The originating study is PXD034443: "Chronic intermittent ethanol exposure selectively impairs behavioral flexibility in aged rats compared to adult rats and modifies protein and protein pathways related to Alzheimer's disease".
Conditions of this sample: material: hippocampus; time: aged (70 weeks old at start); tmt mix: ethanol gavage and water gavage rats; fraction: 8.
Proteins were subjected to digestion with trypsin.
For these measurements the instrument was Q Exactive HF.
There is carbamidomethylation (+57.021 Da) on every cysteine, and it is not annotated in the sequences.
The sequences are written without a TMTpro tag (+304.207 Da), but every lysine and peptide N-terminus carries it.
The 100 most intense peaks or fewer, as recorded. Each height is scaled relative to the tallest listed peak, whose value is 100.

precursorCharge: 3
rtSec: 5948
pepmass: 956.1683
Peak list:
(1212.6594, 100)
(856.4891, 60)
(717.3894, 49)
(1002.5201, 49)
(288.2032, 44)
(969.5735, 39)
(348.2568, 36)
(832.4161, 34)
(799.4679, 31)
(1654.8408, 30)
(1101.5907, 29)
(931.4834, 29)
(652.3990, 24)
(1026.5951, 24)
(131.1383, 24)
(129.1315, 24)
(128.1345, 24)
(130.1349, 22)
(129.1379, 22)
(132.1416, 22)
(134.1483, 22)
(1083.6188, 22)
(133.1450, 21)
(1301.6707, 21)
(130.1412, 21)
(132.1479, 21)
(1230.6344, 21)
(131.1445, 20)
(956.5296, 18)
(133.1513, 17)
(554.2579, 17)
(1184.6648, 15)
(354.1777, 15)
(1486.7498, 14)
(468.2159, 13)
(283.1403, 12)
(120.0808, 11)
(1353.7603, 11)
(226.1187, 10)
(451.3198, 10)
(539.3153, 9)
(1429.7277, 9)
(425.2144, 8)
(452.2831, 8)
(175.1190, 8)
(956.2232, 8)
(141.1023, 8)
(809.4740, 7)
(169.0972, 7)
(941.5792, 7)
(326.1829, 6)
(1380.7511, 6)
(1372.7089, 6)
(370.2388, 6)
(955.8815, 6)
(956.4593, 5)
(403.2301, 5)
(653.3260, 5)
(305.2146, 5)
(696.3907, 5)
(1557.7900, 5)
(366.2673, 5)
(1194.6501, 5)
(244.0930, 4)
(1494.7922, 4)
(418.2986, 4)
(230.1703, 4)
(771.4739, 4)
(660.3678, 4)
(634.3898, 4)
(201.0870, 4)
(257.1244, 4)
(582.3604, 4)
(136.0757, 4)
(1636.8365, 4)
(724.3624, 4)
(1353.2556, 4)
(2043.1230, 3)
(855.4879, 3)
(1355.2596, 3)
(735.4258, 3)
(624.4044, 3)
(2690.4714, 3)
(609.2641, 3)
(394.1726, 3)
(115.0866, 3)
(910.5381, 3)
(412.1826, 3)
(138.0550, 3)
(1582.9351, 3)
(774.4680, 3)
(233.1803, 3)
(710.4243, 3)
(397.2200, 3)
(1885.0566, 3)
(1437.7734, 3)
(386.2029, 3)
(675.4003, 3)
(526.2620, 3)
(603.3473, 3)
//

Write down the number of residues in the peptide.
27 amino acid residues.

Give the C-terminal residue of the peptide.
Arginine (R)

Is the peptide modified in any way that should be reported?
No, nothing to report.

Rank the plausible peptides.
FSLFGLGGEPAGGAAEVAVDGGTVDLR 0.99

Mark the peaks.
1212.6594 is b9; 856.4891 is b5; 717.3894 is y7; 1002.5201 is y10; 288.2032 is y2; 969.5735 is b6; 832.4161 is y8; 799.4679 is b4; 1654.8408 is y18; 1101.5907 is y11; 931.4834 is y9; 652.3990 is b3; 1026.5951 is b7; 131.1383 is reporter ion; 129.1315 is reporter ion; 128.1345 is reporter ion; 130.1349 is reporter ion; 129.1379 is reporter ion; 132.1416 is reporter ion; 134.1483 is reporter ion; 1083.6188 is b8; 133.1450 is reporter ion; 1301.6707 is y13; 130.1412 is reporter ion; 132.1479 is reporter ion; 1230.6344 is y12; 131.1445 is reporter ion; 133.1513 is reporter ion; 1184.6648 is a9; 354.1777 is int. PAGGA; 1486.7498 is y16; 283.1403 is int. PAGG; 120.0808 is immonium F; 226.1187 is int. PAG; 539.3153 is b2; 1429.7277 is y15; 425.2144 is int. PAGGAA; 452.2831 is b1; 175.1190 is y1; 141.1023 is int. PA-CO; 169.0972 is int. PA; 941.5792 is a6; 1380.7511 is b11; 1372.7089 is y14; 403.2301 is y3; 305.2146 is cleaved tag; 1557.7900 is y17; 1194.6501 is b9-H2O; 244.0930 is int. GGE; 1494.7922 is b13; 771.4739 is a4; 660.3678 is y6; 634.3898 is b3-H2O; 201.0870 is int. AE; 257.1244 is int. AGGA; 624.4044 is a3; 1437.7734 is b12; 386.2029 is y3-NH3; 603.3473 is y5

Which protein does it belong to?
Golgi-resident adenosine 3',5'-bisphosphate 3'-phosphatase (Bpnt2, D4AD37), residues 36 to 62.

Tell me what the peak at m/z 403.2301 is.
What appears at m/z 403.2301 is y3, namely the last 3 residues (DLR), charge 1+.

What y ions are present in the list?
y1, y2, y3, y5, y6, y7, y8, y9, y10, y11, y12, y13, y14, y15, y16, y17 and y18.

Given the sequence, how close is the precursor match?
m/z (calc) = 956.1684; error = -0.1 ppm.